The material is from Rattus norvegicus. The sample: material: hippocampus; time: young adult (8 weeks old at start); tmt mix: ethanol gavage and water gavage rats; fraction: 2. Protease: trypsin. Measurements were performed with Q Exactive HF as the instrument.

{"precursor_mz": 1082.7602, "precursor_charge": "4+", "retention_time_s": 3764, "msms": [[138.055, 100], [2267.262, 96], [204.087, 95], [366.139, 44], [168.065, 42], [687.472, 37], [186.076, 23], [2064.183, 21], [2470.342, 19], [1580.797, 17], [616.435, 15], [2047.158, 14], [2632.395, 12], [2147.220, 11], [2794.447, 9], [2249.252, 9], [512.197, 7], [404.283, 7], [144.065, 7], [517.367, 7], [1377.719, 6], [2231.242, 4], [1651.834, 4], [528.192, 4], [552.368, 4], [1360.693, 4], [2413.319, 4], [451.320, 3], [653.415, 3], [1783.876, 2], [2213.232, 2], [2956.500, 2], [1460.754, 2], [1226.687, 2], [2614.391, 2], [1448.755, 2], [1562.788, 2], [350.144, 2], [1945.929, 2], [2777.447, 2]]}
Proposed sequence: [TMTpro]-VLVAPPSEEANTTK[TMTpro], glycosylated (about 2264 Da of glycan, composition uncertain)
ID confidence: probable
Observed mass: 4327.012 Da
Fragment ions: 138.055 is HexNAc fragment, 144.065 is HexNAc fragment, 168.065 is HexNAc-2H2O, 186.076 is HexNAc-H2O, 204.087 is HexNAc, 366.139 is HexHexNAc, 404.283 is b1, 451.320 is y1, 512.197 is HexHexNAcFuc, 517.367 is b2, 528.192 is Hex2HexNAc, 552.368 is y2, 616.435 is b3, 653.415 is y3, 687.472 is b4, 1226.687 is b9, 1360.693 is y10-NH3, 1377.719 is y10, 1448.755 is y11, 2064.183 is Y0, 2267.262 is Y1, 2413.319 is Y1+Fuc, 2470.342 is Y2, 2632.395 is Y3, 2794.447 is Y4, 2956.500 is Y5